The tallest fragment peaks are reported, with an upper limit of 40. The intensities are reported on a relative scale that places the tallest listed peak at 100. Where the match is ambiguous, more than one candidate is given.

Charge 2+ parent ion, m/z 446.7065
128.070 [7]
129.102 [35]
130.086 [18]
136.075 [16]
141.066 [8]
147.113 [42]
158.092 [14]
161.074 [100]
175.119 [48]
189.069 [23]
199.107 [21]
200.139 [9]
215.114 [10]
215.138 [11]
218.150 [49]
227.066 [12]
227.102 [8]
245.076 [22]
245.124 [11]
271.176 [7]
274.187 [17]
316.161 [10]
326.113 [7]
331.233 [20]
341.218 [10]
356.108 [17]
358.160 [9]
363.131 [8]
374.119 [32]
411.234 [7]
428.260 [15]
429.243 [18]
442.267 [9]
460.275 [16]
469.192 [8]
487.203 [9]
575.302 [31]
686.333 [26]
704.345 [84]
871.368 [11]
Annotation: y1 +K = 147.113; y2 +A = 218.150; y3 +L = 331.233; y4 +E = 460.275; y5 +D = 575.302; y6 +E = 704.345; b2 +GM = 189.069; y1-H2O = 129.102; y1-NH3 = 130.086; y2-H2O = 200.139; y4-H2O = 442.267; y6-H2O = 686.333; a2 = 161.074; internal-ED-H2O = 227.066; internal-ED = 245.076; internal-EDE-H2O = 356.108; internal-DEL = 358.160; internal-EDE = 374.119; internal-EDEL = 487.203
Sequence: GMEDELAK
Probability correct: 0.99
Modified residues: none
Calculated mass: 891.4008 Da
Precursor mass error: -2.6 ppm
Matched intensity: 67%
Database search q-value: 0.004
Source protein: 33 kDa subunit of oxygen evolving system of photosystem II (AXG93_4295s1910, A0A176WD99)
Taxon: Marchantia polymorpha

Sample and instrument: Derived from Marchantia polymorpha. The protease used was trypsin. Instrument = Orbitrap Exploris 480; fragmentation = HCD.